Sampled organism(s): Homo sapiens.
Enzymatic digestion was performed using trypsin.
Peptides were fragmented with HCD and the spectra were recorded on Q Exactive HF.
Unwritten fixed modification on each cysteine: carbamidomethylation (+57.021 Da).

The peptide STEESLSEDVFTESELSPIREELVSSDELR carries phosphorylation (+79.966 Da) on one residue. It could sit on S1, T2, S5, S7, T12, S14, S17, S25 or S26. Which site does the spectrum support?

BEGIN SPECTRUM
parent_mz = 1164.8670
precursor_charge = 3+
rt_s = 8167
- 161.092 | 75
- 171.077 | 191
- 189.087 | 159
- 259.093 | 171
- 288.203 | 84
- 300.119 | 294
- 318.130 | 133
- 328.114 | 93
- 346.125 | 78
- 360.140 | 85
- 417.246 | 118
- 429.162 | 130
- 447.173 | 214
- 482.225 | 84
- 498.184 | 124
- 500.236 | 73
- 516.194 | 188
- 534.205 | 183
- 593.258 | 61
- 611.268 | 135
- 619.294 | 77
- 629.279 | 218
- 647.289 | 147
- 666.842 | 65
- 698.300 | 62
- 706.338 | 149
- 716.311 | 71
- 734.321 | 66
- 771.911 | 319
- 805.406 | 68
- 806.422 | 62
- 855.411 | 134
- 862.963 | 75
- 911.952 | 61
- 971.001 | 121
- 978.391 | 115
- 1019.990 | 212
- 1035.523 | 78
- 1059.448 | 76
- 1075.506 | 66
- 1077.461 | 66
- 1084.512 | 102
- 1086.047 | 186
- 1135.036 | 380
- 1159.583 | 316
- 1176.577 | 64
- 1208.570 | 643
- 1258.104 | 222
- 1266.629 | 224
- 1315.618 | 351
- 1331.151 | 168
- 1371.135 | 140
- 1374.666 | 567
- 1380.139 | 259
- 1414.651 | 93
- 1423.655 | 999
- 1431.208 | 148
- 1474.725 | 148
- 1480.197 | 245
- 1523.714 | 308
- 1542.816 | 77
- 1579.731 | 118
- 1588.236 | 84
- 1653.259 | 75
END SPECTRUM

What is seen for y14²⁺ at 855.411 and y15²⁺ at 911.952 fits S17 and does not fit S14. A modification at S17 accounts for y14²⁺ at 855.411, y17²⁺ at 1019.990 and y18²⁺ at 1084.512, whereas one at T12 does not. y6 at 706.338, y13²⁺ at 771.911 and y13 at 1542.816 can be matched with the modification on S17, but not with it on S25. The modified site is S17, giving STEESLSEDVFTESELS(+79.97)PIREELVSSDELR.

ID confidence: secure, 99%
Peak assignments:
m/z 1423.655: y24²⁺
m/z 1208.570: y20²⁺
m/z 1374.666: y24-H3PO4²⁺
m/z 1135.036: y19²⁺
m/z 1315.618: y22²⁺
m/z 771.911: y13²⁺
m/z 1159.583: y20-H3PO4²⁺
m/z 1523.714: y26²⁺
m/z 300.119: b3-H2O
m/z 1380.139: y23²⁺
m/z 1480.197: y25²⁺
m/z 1266.629: y22-H3PO4²⁺
m/z 1258.104: y21²⁺
m/z 629.279: b6-H2O
m/z 447.173: b4
m/z 1019.990: y17²⁺
m/z 171.077: b2-H2O
m/z 516.194: b5-H2O
m/z 1086.047: y19-H3PO4²⁺
m/z 534.205: b5
m/z 259.093: EE internal
m/z 1331.151: y23-H3PO4²⁺
m/z 189.087: b2
m/z 706.338: y6
m/z 1474.725: y26-H3PO4²⁺
m/z 1431.208: y25-H3PO4²⁺
m/z 647.289: b6
m/z 1371.135: y23-H2O²⁺
m/z 855.411: y14²⁺
m/z 318.130: b3
m/z 429.162: b4-H2O
m/z 971.001: y17-H3PO4²⁺
m/z 417.246: y3
m/z 1579.731: y27-NH3²⁺
m/z 978.391: b9
m/z 1084.512: y18²⁺
m/z 328.114: EES-H2O internal
m/z 1414.651: y24-H2O²⁺
m/z 360.140: TEE internal
m/z 1588.236: y27²⁺
m/z 288.203: y2
m/z 346.125: EES internal
m/z 1035.523: y18-H3PO4²⁺
m/z 619.294: a6
m/z 1542.816: y13
m/z 1059.448: b10-H2O
m/z 161.092: a2
m/z 862.963: y15-H3PO4²⁺
m/z 716.311: b7-H2O
m/z 805.406: y7
m/z 1077.461: b10
m/z 734.321: b7
m/z 1075.506: y18-H2O²⁺
m/z 666.842: y11²⁺
m/z 1176.577: y10
m/z 806.422: y14-H3PO4²⁺
m/z 911.952: y15²⁺